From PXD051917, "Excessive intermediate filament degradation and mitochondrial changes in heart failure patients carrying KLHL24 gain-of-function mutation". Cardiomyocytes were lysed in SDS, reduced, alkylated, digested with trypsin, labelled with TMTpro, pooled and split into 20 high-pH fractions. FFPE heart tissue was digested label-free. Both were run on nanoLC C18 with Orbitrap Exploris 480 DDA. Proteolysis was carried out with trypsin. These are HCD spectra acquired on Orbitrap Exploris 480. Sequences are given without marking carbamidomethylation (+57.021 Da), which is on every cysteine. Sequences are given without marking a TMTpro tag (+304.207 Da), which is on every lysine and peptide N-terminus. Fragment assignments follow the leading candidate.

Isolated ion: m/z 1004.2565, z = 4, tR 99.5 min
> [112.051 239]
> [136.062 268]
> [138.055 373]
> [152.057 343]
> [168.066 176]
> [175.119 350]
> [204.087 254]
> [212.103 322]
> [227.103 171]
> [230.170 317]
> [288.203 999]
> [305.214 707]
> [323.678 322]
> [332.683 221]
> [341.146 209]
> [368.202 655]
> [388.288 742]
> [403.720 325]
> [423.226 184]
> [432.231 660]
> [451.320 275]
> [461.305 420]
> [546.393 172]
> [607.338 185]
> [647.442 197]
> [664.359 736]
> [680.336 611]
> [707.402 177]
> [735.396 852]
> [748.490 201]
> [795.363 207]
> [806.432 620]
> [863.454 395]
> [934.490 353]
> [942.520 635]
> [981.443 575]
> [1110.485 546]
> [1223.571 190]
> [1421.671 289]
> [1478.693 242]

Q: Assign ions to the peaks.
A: {"175.119": "y1", "288.203": "y2", "680.336": "y5", "795.363": "y6", "981.443": "y7", "1110.485": "y8", "1223.571": "y9", "1421.671": "y11", "1478.693": "y12", "607.338": "b4", "664.359": "b5", "735.396": "b6", "806.432": "b7", "863.454": "b8", "934.490": "b9", "942.520": "b15(2+)", "707.402": "a6", "212.103": "PN internal", "227.103": "PE internal", "341.146": "NPE internal", "546.393": "IK internal", "647.442": "TIK internal", "748.490": "TTIK internal", "305.214": "cleaved tag"}

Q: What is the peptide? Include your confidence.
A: GSGTGAAGASDTTIKPNPENTGPTLEWDNYDLR, 99%

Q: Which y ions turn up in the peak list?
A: y1, y2, y5, y6, y7, y8, y9, y11 and y12.